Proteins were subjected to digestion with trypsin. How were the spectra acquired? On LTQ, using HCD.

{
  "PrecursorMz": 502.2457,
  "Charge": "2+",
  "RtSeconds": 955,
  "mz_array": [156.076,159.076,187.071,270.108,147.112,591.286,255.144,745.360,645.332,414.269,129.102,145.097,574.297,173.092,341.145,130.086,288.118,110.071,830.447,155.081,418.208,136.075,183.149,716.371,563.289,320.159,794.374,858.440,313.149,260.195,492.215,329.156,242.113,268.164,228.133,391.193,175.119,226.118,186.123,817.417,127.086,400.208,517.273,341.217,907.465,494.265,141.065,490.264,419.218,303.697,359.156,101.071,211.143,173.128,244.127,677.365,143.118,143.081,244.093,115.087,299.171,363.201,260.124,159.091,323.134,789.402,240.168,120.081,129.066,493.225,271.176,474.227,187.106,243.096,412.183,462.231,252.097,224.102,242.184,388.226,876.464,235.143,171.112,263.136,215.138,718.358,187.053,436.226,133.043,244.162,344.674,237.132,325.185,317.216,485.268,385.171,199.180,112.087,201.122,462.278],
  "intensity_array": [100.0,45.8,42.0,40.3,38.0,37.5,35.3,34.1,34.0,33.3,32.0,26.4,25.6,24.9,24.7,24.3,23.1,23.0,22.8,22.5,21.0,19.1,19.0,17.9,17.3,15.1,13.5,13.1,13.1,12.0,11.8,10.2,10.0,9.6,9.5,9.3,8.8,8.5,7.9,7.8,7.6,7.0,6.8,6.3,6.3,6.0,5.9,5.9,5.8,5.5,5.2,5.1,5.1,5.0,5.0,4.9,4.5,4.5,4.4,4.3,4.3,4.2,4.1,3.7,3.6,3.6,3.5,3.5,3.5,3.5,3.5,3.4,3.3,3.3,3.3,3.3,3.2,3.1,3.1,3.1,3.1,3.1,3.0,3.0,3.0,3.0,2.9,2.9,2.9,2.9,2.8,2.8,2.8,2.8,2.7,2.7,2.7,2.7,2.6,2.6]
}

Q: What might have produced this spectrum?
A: DATAAGVYVH
Estimated confidence: confident
Could also be: nothing close

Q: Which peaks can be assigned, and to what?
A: 156.076 is y1, 159.076 is a2, 187.071 is b2, 270.108 is b3-H2O, 255.144 is y2, 645.332 is y6, 145.097 is internal AT-CO, 574.297 is y5, 173.092 is internal AT, 341.145 is b4-H2O, 288.118 is b3, 110.071 is imm H, 155.081 is internal AT-H2O, 418.208 is y3, 136.075 is imm Y, 716.371 is y7, 320.159 is internal GVY, 228.133 is internal AGV, 391.193 is internal AGVY, 226.118 is internal ATA-H2O, 817.417 is y8, 400.208 is y8-H2O++, 517.273 is y4, 359.156 is b4, 101.071 is internal AG-CO, 244.127 is internal ATA, 143.081 is internal AA, 115.087 is internal AA-CO, 299.171 is internal AAGV, 260.124 is a3, 129.066 is internal AG, 412.183 is b5-H2O, 235.143 is internal VY-CO, 263.136 is internal VY, 237.132 is y2-H2O

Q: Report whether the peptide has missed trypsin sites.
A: No missed sites.